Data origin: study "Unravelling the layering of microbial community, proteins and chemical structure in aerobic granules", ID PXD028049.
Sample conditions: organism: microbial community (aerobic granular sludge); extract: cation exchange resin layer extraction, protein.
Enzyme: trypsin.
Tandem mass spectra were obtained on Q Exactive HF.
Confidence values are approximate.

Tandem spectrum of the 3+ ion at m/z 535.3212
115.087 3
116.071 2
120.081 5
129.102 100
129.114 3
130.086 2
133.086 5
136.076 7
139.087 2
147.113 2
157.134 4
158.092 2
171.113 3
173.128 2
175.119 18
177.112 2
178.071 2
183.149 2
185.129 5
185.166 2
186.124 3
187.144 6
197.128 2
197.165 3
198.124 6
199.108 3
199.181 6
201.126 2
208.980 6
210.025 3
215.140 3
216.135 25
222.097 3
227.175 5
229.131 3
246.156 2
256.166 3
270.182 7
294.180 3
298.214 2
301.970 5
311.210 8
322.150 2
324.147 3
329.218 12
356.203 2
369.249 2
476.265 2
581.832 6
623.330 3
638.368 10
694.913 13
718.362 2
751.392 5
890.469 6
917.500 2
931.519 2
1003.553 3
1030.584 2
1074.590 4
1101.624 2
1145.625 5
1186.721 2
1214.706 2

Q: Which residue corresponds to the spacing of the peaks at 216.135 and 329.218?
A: The peaks are 113.083 apart, matching leucine or isoleucine (L/I) with residue mass 113.084.

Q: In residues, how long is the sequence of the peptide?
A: Residue count: 14.

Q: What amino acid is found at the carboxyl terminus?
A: Arginine, symbol R.

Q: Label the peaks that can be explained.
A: 175.119 y1 +R, 246.156 y2 +A, 476.265 y4 +MV, 623.330 y5 +F, 751.392 y6 +Q, 581.832 y10++, 638.368 y11++ +L, 694.913 y12++ +I, 216.135 b2 +SK, 329.218 b3 +I, 158.092 y1-NH3, 229.131 y2-NH3, 890.469 y7-NH3, 1003.553 y8-NH3, 1074.590 y9-NH3, 1145.625 y10-NH3, 198.124 b2-H2O, 199.108 b2-NH3, 311.210 b3-H2O, 256.166 internal LAA, 298.214 internal ILA, 369.249 internal ILAA, 120.081 Imm-F, 129.114 Imm-R

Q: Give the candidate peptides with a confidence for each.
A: SKILAAIRQFMVAR (0.99)